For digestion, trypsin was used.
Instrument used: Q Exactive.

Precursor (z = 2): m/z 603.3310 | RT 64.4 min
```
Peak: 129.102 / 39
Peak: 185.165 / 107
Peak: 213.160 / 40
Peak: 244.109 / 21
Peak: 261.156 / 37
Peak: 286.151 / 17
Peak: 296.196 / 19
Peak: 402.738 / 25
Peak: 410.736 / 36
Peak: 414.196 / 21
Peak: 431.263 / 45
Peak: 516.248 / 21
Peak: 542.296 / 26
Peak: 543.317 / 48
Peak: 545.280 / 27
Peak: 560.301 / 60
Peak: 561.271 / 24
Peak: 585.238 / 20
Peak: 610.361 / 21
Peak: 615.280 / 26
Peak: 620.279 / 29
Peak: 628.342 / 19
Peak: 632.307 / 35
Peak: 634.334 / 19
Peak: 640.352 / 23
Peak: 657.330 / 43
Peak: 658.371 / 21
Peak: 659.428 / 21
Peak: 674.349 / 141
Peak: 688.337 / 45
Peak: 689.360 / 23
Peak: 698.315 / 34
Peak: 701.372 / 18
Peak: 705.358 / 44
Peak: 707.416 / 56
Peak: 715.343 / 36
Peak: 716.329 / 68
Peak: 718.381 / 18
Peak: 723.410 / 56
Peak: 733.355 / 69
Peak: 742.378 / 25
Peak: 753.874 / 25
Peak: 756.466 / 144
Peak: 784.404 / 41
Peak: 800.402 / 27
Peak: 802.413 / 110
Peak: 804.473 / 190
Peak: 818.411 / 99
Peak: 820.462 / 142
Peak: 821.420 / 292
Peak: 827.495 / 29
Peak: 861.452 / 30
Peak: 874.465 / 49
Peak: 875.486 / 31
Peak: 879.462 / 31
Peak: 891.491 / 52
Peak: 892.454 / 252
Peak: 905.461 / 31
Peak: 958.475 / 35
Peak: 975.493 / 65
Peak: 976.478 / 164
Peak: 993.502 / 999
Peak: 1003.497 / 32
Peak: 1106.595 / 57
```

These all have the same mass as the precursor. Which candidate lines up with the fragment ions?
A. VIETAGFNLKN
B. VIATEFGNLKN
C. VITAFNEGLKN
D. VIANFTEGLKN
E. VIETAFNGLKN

It is C, VITAFNEGLKN. Matched b and y fragment ions: 5 for A, 6 for B, 9 for C, 6 for D and 5 for E.

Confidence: firm, 99%
Fragment assignments: 993.502 [y9] | 821.420 [y7] | 892.454 [y8] | 976.478 [y9-NH3] | 674.349 [y6] | 185.165 [a2] | 975.493 [y9-H2O] | 560.301 [y5] | 1106.595 [y10] | 431.263 [y4] | 213.160 [b2] | 261.156 [y2] | 545.280 [y10-NH3²⁺] | 542.296 [y5-H2O] | 296.196 [b3-H2O] | 628.342 [b6-H2O]